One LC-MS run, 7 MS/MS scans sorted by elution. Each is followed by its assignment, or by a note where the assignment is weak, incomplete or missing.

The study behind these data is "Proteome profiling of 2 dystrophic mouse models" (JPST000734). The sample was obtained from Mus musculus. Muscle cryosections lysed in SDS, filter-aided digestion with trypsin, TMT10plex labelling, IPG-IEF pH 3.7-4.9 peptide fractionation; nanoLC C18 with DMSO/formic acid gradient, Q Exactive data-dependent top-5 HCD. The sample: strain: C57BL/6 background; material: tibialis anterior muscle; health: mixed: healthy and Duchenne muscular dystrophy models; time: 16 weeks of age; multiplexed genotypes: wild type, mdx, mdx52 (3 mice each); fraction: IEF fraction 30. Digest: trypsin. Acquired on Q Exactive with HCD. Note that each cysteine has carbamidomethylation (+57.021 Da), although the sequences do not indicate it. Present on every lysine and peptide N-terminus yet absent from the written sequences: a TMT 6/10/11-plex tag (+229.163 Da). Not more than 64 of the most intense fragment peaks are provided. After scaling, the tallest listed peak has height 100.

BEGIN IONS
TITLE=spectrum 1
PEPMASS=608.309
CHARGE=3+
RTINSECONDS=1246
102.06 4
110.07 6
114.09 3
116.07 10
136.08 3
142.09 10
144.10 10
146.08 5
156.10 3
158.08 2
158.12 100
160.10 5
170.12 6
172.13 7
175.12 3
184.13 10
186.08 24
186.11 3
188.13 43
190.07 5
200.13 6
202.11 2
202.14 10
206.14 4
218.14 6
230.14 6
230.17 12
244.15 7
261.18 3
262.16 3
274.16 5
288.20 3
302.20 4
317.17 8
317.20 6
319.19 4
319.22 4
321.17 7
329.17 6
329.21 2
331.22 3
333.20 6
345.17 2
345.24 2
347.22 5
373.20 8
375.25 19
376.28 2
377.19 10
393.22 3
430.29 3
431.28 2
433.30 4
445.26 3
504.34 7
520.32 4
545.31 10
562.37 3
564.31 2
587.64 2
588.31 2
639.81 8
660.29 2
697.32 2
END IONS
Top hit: SIDNCDRNDAGK
Chance of being right: 85%
Elemental formula: C67[13C]8H125N21[15N]2O27S; Backbone bonds with an ion: 7 of 11
Interpreted peaks: y1 +K (376.28) | y2 +G (433.30) | y3 +A (504.34) | y6(2+) +RND (445.26) | y9(2+) +NCD (639.81) | y10(2+) +D (697.32) | b1 +S (317.20) | b2 +I (430.29) | b3 +D (545.31) | b9(2+) (660.29) | y3-NH3(2+) (244.15) | tag ion (230.17)

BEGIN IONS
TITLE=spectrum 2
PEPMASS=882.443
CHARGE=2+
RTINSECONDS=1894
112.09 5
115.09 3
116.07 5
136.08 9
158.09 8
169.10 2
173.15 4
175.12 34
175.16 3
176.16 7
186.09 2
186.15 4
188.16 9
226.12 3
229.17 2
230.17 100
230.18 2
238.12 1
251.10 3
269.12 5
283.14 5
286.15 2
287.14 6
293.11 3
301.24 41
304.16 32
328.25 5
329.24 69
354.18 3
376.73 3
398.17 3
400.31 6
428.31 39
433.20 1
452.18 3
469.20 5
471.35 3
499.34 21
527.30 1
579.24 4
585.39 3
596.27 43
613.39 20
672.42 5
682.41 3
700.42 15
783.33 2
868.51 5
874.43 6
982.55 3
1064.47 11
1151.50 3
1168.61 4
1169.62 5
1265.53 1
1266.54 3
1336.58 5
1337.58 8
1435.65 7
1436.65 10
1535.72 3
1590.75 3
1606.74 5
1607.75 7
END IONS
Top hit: VVANSPANADYQ(+0.98)ER
Chance of being right: 99%
Elemental formula: C72[13C]4H119N20[15N]O27; Backbone bonds with an ion: 11 of 13
Interpreted peaks: y1 +R (175.12) | y2 +E (304.16) | y3 +Q(+0.98) (433.20) | y4 +Y (596.27) | y9 (1064.47) | y10 +S (1151.50) | y11 +N (1265.53) | y12 +A (1336.58) | y13 +V (1435.65) | b1 +V (329.24) | b2 +V (428.31) | b3 +A (499.34) | b4 +N (613.39) | b5 +S (700.42) | b7 +PA (868.51) | b8 +N (982.55) | b10 +AD (1168.61) | y1-NH3 (158.09) | y2-H2O (286.15) | y2-NH3 (287.14) | y4-NH3 (579.24) | b5-H2O (682.41) | a1 (301.24) | a2 (400.31) | a3 (471.35) | a4 (585.39) | a5 (672.42) | int. PA (169.10) | int. AN (186.09) | int. PAN (283.14) | int. YQ(+0.98) (293.11) | int. PANA (354.18) | int. PANAD (469.20) | Imm-R-NH3 (112.09) | Imm-Y (136.08) | tag ion (230.17) | b10 iso1 (1169.62) | y13 iso1 (1436.65)

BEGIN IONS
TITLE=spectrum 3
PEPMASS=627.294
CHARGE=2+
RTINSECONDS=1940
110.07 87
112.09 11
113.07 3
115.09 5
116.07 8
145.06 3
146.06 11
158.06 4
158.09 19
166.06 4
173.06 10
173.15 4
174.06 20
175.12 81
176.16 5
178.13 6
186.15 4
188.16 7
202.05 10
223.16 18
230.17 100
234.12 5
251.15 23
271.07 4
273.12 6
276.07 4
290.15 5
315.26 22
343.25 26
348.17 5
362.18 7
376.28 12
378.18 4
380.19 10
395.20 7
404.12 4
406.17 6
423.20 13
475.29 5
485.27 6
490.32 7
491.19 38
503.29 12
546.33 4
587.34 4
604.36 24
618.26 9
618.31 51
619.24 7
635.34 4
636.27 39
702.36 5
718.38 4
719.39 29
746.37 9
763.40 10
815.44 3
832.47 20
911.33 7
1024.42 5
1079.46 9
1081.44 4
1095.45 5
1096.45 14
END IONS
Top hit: ICDQW(+31.99)DR
Chance of being right: 90%
Elemental formula: C49[13C]4H81N14[15N]O18S; Backbone bonds with an ion: 6 of 6
Interpreted peaks: y1 +R (175.12) | y2 +D (290.15) | y4 +QW(+31.99) (636.27) | y6 +CD (911.33) | b1 +I (343.25) | b2 +C (503.29) | b3 +D (618.31) | b4 +Q (746.37) | y1-NH3 (158.09) | y2-NH3 (273.12) | y3-NH3 (491.19) | y4-H2O (618.26) | y4-NH3 (619.24) | a1 (315.26) | a2 (475.29) | a4 (718.38) | int. CDQ (404.12) | Imm-R-NH3 (112.09) | tag ion (230.17)

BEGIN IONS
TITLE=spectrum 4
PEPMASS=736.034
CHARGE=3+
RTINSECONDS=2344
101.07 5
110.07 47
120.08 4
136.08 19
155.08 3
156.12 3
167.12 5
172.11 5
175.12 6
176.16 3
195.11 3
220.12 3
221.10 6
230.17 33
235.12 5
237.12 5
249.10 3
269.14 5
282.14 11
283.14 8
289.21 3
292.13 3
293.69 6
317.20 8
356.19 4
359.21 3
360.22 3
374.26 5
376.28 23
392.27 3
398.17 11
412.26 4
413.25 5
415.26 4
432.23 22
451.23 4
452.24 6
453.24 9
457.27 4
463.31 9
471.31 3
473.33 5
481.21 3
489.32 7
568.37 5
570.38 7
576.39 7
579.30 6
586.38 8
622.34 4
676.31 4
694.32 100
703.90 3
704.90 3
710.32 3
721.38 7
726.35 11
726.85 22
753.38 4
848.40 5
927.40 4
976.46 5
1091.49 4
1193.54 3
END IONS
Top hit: SDFDPGQDTYQHPP(+15.99)K
Chance of being right: 65%
Other candidates: SDFDPGQDTYQHP(+15.99)PK [10%]
The site of the modification is ambiguous.
Interpreted peaks, assuming the first: y1 +K (376.28) | y2 +P(+15.99) (489.32) | y3 +P (586.38) | y3(2+) (293.69) | b1 +S (317.20) | b2 +D (432.23) | b3 +F (579.30) | b4 +D (694.32) | b6 +PG (848.40) | b7 +Q (976.46) | b8 +D (1091.49) | y2-H2O (471.31) | y3-H2O (568.37) | b4-H2O (676.31) | a1 (289.21) | int. PG (155.08) | int. HP (235.12) | int. PGQ (283.14) | int. YQ (292.13) | int. DPGQ (398.17) | Imm-Q (101.07) | Imm-H (110.07) | Imm-F (120.08) | Imm-Y (136.08) | tag ion (230.17)

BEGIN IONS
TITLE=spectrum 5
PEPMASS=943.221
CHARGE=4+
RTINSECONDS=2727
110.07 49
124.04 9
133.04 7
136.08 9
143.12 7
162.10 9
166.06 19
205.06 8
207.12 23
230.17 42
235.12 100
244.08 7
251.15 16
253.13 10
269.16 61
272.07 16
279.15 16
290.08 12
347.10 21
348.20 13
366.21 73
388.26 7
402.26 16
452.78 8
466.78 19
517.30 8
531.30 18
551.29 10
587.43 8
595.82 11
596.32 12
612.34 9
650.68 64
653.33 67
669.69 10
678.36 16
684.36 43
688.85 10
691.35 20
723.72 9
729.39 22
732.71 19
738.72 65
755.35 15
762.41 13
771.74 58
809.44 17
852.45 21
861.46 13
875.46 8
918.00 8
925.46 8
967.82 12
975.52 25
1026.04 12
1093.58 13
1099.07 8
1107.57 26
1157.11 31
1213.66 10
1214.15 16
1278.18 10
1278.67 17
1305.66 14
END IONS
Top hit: KSEEEEDATKDTYVIECEGIGM(+15.99)ANPHL as its M+1 isotope
Chance of being right: 99%
Elemental formula: C152[13C]12H261N36[15N]3O57S2; Backbone bonds with an ion: 20 of 26
Interpreted peaks: y2 +HL (269.16) | y3 +P (366.21) | y5 +AN (551.29) | y7 +GM(+15.99) (755.35) | y9 +GI (925.46) | b1 +K (587.43) | b3(2+) +SE (402.26) | b4(2+) +E (466.78) | b5(2+) +E (531.30) | b6(2+) +E (595.82) | b7 +D (1305.66) | b7(2+) (653.33) | b8(2+) +A (688.85) | b10(2+) +TK (918.00) | b10(3+) (612.34) | b11(2+) +D (975.52) | b11(3+) (650.68) | b12(2+) +T (1026.04) | b12(3+) (684.36) | b13(2+) +Y (1107.57) | b13(3+) (738.72) | b14(2+) +V (1157.11) | b14(3+) (771.74) | b15(2+) +I (1213.66) | b15(3+) (809.44) | b16(2+) +E (1278.18) | b16(3+) (852.45) | b19(3+) +CEG (967.82) | y2-H2O (251.15) | y3-H2O (348.20) | y7-CH4SO (691.35) | y9-CH4SO (861.46) | b13-NH3(2+) (1099.07) | int. GM(+15.99) (205.06) | int. PH-CO (207.12) | int. PH (235.12) | int. EC-H2O (272.07) | int. EC (290.08) | int. CEG (347.10) | Imm-H (110.07) | Imm-C(cam) (133.04) | Imm-Y (136.08) | tag ion (230.17) | b6(2+) iso1 (596.32) | b15(2+) iso1 (1214.15) | b16(2+) iso1 (1278.67)

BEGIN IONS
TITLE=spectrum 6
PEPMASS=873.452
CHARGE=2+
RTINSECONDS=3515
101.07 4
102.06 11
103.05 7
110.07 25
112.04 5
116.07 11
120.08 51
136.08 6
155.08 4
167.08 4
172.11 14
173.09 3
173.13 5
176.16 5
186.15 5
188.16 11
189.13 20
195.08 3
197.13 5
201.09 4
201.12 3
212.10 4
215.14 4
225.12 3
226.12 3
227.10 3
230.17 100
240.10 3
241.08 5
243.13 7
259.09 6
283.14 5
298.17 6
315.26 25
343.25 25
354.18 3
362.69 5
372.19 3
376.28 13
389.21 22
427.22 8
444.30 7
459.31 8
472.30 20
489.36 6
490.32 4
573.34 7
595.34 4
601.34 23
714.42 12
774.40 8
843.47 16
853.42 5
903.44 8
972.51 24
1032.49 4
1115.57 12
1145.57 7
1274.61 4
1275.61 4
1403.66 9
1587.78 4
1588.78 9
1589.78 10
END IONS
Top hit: IEELEEE(+14.02)IEAER(+14.02)
Chance of being right: 40%
Other candidates: IEELEEE(+14.02)LEAER(+14.02) [40%]; IEELEEE(+14.02)IEAE(+14.02)R [5%]
Interpreted peaks, assuming the first: y1 +R(+14.02) (189.13) | y3 +AE (389.21) | y6 +E(+14.02)IE (774.40) | y7 +E (903.44) | y8 +E (1032.49) | y9 +L (1145.57) | y10 +E (1274.61) | y11 +E (1403.66) | b1 +I (343.25) | b2 +E (472.30) | b3 +E (601.34) | b4 +L (714.42) | b5 +E (843.47) | b6 +E (972.51) | b7 +E(+14.02) (1115.57) | y1-NH3 (172.11) | y3-NH3 (372.19) | a1 (315.26) | a2 (444.30) | a3 (573.34) | int. EA-CO (173.09) | int. EA (201.09) | int. EL-CO (215.14) | int. EL-H2O (225.12) | int. EE-H2O (241.08) | int. EL (243.13) | int. EE (259.09) | Imm-E (102.06) | tag ion (230.17) | y10 iso1 (1275.61)

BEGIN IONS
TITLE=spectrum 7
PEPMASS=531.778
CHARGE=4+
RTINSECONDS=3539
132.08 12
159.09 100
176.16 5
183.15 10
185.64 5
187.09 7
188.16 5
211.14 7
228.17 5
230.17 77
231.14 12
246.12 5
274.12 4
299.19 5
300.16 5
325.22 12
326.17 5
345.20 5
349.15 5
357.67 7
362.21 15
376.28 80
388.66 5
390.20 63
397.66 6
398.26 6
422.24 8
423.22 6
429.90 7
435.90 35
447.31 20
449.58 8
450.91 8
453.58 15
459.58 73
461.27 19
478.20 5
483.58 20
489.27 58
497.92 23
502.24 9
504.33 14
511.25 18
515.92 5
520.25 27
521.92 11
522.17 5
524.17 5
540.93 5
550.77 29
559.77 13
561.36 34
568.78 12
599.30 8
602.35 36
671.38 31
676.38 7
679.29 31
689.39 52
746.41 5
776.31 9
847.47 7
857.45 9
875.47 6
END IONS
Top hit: CVLSWLPPLDDGGAK and a calcium ion in place of two protons (+37.947 Da), position not fixed by the fragments
Chance of being right: 90%
Interpreted peaks: y1 +K (376.28) | y2 +A (447.31) | y3 +G (504.33) | y4 +G (561.36) | y5 +D (676.38) | y8(2+) +PLD(+37.95) (520.25) | y9(2+) +P (568.78) | b1 +C (390.20) | b2 +V (489.27) | b3 +L (602.35) | b4 +S (689.39) | b5 +W (875.47) | y8-H2O(2+) (511.25) | y9-H2O(2+) (559.77) | b4-H2O (671.38) | b5-H2O (857.45) | a1 (362.21) | a2 (461.27) | a5 (847.47) | int. LP-CO (183.15) | int. LP (211.14) | int. SW-CO (246.12) | int. SW (274.12) | Imm-W (159.09) | tag ion (230.17)